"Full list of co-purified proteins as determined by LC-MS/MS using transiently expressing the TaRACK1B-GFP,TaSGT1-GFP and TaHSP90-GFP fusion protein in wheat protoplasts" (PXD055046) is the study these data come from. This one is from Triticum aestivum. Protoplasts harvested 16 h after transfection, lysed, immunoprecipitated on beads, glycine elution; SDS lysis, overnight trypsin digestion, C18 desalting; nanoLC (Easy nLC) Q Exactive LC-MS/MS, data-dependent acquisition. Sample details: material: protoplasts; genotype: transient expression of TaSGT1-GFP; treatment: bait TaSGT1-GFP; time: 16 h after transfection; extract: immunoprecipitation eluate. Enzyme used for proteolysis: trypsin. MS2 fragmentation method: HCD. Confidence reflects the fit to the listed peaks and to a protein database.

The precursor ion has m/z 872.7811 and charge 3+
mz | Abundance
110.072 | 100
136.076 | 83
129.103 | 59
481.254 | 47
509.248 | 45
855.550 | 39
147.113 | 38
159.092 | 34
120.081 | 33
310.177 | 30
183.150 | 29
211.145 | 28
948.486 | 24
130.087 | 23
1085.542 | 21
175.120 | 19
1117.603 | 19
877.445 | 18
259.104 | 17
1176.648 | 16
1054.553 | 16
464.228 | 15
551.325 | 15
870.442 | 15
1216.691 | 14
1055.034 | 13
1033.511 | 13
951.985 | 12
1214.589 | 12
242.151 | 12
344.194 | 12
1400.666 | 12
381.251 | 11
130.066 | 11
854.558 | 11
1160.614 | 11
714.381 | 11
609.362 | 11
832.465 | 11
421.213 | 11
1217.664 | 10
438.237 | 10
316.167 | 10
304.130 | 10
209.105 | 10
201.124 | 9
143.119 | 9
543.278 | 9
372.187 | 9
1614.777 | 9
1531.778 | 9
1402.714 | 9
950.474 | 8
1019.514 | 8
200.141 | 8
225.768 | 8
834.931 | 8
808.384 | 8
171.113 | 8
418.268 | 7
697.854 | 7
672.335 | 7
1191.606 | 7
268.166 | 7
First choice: GSNLHPLLGIDVWEHAYYLQYK, 99%
Modifications: none | Calculated monoisotopic mass: 2615.3173 Da | Error: +1.6 ppm | Intensity explained: 75% | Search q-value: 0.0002 | Order not shown by the fragments: G1-N3, P6-L8, G9-I10
Peak identities:
- 147.113: y(1)
- 310.177: y(2)
- 438.237: y(3)
- 551.325: y(4)
- 714.381: y(5)
- 877.445: y(6)
- 948.486: y(7)
- 1085.542: y(8)
- 543.278: y(8)²⁺
- 1214.589: y(9)
- 1400.666: y(10)
- 1614.777: y(12)
- 1054.553: y(17)²⁺
- 259.104: b(3)
- 372.187: b(4)
- 509.248: b(5)
- 832.465: b(8)
- 1117.603: b(11)
- 1216.691: b(12)
- 1531.778: b(14)
- 834.931: b(15)²⁺
- 870.442: b(16)²⁺
- 951.985: b(17)²⁺
- 1033.511: b(18)²⁺
- 129.103: y(1)-H2O
- 130.087: y(1)-NH3
- 421.213: y(3)-NH3
- 344.194: a(4)
- 481.254: a(5)
- 143.119: int. LG-CO
- 171.113: int. LG
- 183.150: int. PL-CO
- 209.105: int. HA
- 211.145: int. PL
- 242.151: int. LQ
- 381.251: int. PLLG
- 609.362: int. PLLGID
- 110.072: immonium H
- 136.076: immonium Y
- 159.092: immonium W